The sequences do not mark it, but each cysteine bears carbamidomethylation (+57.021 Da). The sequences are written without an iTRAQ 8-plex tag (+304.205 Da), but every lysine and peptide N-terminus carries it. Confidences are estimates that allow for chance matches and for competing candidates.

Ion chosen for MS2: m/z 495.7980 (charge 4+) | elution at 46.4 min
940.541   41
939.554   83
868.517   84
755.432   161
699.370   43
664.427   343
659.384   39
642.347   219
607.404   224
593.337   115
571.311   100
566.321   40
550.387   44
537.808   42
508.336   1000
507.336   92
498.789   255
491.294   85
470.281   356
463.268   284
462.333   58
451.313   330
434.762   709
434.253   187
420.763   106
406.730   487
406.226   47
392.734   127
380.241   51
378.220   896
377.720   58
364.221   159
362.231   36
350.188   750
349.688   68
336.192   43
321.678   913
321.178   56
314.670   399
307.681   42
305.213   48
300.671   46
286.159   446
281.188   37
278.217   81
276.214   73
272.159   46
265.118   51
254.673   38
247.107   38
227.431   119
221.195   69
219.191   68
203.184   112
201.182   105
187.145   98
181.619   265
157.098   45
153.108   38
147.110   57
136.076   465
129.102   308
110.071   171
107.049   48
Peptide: EHALLAYTLGKR
Conf.: probable, 95%
Chemical formula: C76[13C]14H150N24[15N]2O23
Calculated monoisotopic mass: 1979.1778 Da
Error: -7.5 ppm
Species: Capra hircus
Observed mass: 1979.163 Da
Residues whose order the peaks leave open: Y7-R12
Fragment ions:
b1 +E: 434.25
b2 +H: 571.31
b2++: 286.16
b3 +A: 642.35
b3++: 321.68
b4 +L: 755.43
b4++: 378.22
b5 +L: 868.52
b5++: 434.76
b6 +A: 939.55
b6++: 470.28
precursor-H2O++++: 491.29
int. YT-H2O: 247.11
int. YT: 265.12
int. TLG: 272.16
imm H: 110.07
imm Y: 136.08
cleaved tag: 305.21

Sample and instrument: Sampled organism(s): Capra hircus. Conditions of this sample: strain: Anhui white goat; material: ovary; itraq mix: prepubertal and pubertal ovaries. Peptides were generated by digestion with trypsin. Run on Q Exactive HF.